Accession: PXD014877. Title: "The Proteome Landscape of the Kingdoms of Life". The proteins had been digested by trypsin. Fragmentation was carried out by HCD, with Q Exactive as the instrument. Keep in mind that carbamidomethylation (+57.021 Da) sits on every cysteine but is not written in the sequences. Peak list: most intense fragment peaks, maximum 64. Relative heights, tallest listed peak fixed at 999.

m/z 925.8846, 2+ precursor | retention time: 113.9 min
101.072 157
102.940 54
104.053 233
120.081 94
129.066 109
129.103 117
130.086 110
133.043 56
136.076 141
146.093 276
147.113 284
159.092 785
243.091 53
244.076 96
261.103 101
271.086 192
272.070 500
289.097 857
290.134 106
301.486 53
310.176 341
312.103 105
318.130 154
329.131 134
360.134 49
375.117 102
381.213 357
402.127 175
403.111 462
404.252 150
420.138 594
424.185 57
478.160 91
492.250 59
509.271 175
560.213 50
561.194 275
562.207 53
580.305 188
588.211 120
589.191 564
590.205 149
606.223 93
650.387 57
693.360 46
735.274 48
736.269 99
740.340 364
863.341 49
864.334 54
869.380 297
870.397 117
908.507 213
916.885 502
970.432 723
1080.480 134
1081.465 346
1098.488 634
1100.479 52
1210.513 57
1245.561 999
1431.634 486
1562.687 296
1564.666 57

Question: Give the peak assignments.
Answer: 147.113 [y1+ +K], 310.176 [y2+ +Y], 381.213 [y3+ +A], 509.271 [y4+ +Q], 580.305 [y5+ +A], 740.340 [y6+ +C], 869.380 [y7+ +E], 970.432 [y8+ +T], 1098.488 [y9+ +Q], 1245.561 [y10+ +F], 1431.634 [y11+ +W], 1562.687 [y12+ +M], 289.097 [b2+ +QC], 420.138 [b3+ +M], 606.223 [b4+ +W], 129.103 [y1-H2O+], 130.086 [y1-NH3+], 492.250 [y4-NH3+], 1080.480 [y9-H2O+], 1081.465 [y9-NH3+], 271.086 [b2-H2O+], 272.070 [b2-NH3+], 402.127 [b3-H2O+], 403.111 [b3-NH3+], 588.211 [b4-H2O+], 589.191 [b4-NH3+], 735.274 [b5-H2O+], 863.341 [b6-H2O+], 101.072 [a1+], 261.103 [a2+], 916.885 [prec-H2O++], 290.134 [int MW-CO], 318.130 [int MW], 360.134 [int CAQ], 478.160 [int CMW], 104.053 [imm M], 120.081 [imm F], 133.043 [imm C(cam)], 136.076 [imm Y], 159.092 [imm W]

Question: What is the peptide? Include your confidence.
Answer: QCMWFQTECAQAYK
Probability correct: 0.99

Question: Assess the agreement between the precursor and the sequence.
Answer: Calculated m/z: 925.8866; error: -2.1 ppm.

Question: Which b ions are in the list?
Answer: b2, b3 and b4.

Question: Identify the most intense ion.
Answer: That peak, m/z 1245.561, is y10+: the last 10 residues (FQTECAQAYK), charge 1+.

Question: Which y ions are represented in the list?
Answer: y1, y2, y3, y4, y5, y6, y7, y8, y9, y10, y11 and y12.